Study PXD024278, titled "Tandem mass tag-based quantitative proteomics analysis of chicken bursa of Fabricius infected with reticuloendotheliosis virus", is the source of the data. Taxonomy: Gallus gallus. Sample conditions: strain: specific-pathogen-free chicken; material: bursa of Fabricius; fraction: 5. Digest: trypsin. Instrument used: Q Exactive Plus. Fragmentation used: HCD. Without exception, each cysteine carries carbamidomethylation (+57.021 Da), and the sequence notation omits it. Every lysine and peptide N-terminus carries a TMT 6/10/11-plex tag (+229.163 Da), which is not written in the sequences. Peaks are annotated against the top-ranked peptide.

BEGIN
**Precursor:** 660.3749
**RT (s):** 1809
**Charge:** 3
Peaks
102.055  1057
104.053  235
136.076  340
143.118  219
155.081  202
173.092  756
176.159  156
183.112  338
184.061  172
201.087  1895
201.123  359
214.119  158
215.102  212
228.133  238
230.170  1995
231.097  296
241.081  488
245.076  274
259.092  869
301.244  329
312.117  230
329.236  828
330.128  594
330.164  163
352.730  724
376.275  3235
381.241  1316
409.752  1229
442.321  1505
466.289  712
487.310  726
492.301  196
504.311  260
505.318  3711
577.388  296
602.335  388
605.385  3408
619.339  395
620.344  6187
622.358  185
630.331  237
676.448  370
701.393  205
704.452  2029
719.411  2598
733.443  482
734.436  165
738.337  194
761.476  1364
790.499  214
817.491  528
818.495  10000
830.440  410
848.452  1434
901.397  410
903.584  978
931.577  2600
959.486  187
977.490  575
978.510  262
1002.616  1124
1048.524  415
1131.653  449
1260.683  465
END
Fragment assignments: 376.275 y1; 505.318 y2; 620.344 y3; 719.411 y4; 848.452 y5; 977.490 y6; 1048.524 y7; 329.236 b1; 442.321 b2; 605.385 b3; 704.452 b4; 761.476 b5; 818.495 b6; 931.577 b7; 1002.616 b8; 1131.653 b9; 487.310 y2-H2O; 602.335 y3-H2O; 701.393 y4-H2O; 830.440 y5-H2O; 959.486 y6-H2O; 301.244 a1; 577.388 a3; 790.499 a6; 903.584 a7; 173.092 int AE-CO; 201.087 int AE; 214.119 int VGG; 215.102 int VD; 228.133 int GGL; 231.097 int EE-CO; 241.081 int EE-H2O; 245.076 int DE; 259.092 int EE; 312.117 int AEE-H2O; 330.128 int AEE; 102.055 E immonium; 136.076 Y immonium; 230.170 tag ion
Putative peptide: VLYVGGLAEEVDEK - 0.99
Chemical formula: C84[13C]8H149N17[15N]2O28
Theoretical neutral mass: 1978.1029 Da
Mass error: +0.0 ppm
Intensity explained: 85%
Backbone bonds with an ion: 13 of 13
Source protein: Peptidyl-prolyl cis-trans isomerase E (PPIE, A0A8V0Z3A2)
Neutral mass: 1978.103 Da